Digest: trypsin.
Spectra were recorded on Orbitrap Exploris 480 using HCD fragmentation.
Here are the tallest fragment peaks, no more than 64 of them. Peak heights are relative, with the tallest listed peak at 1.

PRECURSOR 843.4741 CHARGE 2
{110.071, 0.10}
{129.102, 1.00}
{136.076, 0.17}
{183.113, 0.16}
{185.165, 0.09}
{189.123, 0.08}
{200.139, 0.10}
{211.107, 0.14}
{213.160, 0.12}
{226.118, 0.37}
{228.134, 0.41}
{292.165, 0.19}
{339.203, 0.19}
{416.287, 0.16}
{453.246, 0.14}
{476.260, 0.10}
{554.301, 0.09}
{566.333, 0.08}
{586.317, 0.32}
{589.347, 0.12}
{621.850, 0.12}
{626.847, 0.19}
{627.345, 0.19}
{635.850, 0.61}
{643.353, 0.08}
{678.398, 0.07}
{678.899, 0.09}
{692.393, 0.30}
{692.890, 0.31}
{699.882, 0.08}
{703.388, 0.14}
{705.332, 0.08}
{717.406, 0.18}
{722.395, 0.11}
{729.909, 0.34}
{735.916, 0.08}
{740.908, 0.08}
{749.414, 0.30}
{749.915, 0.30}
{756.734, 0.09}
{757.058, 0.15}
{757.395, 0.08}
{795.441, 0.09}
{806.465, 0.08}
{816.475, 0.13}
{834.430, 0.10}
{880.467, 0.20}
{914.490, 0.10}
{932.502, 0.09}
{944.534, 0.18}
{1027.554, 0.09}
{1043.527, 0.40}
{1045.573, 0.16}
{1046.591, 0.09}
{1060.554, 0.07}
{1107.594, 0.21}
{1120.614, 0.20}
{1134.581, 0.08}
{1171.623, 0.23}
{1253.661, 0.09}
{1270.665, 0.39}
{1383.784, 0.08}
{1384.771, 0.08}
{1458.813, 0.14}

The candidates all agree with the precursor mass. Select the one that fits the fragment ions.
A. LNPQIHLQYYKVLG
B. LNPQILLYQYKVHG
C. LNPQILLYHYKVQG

Result: A, LNPQIHLQYYKVLG. Matches (b and y ions) = 16 for A, 6 for B and 8 for C.

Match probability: 99%
Peaks accounted for: 110.071 Imm-H | 136.076 Imm-Y | 189.123 y2 | 200.139 a2 | 211.107 b2-NH3 | 228.134 b2 | 339.203 internal PQI | 416.287 y4 | 453.246 b4 | 476.260 internal PQIH | 554.301 b9++ | 566.333 b5 | 589.347 internal PQIHL | 699.882 b11++ | 703.388 b6 | 717.406 internal PQIHLQ | 729.909 y12++ | 740.908 b12-NH3++ | 749.414 b12++ | 749.915 b12++ iso1 | 816.475 b7 | 944.534 b8 | 1107.594 b9 | 1120.614 y9 | 1270.665 b10 | 1458.813 y12